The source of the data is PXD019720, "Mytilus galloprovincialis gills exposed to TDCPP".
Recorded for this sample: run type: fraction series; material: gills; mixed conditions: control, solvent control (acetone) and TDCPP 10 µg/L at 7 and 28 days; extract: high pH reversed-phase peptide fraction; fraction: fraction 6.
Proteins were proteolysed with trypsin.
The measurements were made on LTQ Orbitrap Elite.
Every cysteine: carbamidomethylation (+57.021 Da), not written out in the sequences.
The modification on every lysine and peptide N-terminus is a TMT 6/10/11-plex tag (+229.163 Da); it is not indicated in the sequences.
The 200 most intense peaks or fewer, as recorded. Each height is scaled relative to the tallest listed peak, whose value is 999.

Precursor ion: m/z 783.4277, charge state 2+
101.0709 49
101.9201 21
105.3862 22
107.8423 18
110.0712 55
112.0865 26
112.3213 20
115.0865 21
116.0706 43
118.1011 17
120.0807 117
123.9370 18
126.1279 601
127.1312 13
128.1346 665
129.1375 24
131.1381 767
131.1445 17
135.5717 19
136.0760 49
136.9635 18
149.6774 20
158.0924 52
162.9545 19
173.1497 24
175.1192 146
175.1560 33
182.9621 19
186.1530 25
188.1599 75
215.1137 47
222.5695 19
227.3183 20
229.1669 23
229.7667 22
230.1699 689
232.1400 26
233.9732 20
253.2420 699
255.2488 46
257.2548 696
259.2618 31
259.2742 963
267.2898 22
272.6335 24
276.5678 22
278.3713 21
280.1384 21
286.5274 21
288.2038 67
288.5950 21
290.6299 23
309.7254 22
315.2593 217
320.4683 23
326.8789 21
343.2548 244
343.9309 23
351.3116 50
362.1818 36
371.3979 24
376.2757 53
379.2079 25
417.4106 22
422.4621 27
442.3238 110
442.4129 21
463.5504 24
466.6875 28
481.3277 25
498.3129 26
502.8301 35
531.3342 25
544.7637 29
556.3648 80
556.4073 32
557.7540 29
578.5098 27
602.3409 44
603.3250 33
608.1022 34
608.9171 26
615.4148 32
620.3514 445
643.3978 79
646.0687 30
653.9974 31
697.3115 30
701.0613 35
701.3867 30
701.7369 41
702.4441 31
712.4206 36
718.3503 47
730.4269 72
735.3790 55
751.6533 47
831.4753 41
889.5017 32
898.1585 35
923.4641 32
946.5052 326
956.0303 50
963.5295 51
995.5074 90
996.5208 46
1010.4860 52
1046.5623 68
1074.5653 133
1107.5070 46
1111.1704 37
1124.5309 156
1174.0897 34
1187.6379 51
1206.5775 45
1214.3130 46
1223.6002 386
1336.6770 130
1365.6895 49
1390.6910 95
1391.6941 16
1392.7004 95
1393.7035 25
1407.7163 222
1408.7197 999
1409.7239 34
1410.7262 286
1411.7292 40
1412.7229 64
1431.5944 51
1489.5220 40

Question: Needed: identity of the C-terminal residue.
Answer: Arginine, symbol R.

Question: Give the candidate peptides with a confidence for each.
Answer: LVNSSTDQLFGR
Assignment confidence: 0.99

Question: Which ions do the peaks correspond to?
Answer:
imm(Q) 101.0709
imm(R-NH3) 112.0865
imm(F) 120.0807
reporter ion 126.1279
reporter ion 127.1312
reporter ion 128.1346
reporter ion 129.1375
reporter ion 131.1381
reporter ion 131.1445
y1-NH3 158.0924
y1 175.1192
y2-NH3 215.1137
intact tag 230.1699
y2 232.1400
a1 315.2593
b1 343.2548
y3-NH3 362.1818
y3 379.2079
b2 442.3238
b3 556.3648
y5-NH3 603.3250
y5 620.3514
b4 643.3978
b5-H2O 712.4206
y6-NH3 718.3503
b5 730.4269
y6 735.3790
b6 831.4753
y8 923.4641
b7 946.5052
y9 1010.4860
a8 1046.5623
b8 1074.5653
y10-NH3 1107.5070
y10 1124.5309
b9 1187.6379
y11-NH3 1206.5775
y11 1223.6002

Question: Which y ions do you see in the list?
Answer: y1, y2, y3, y5, y6, y8, y9, y10 and y11.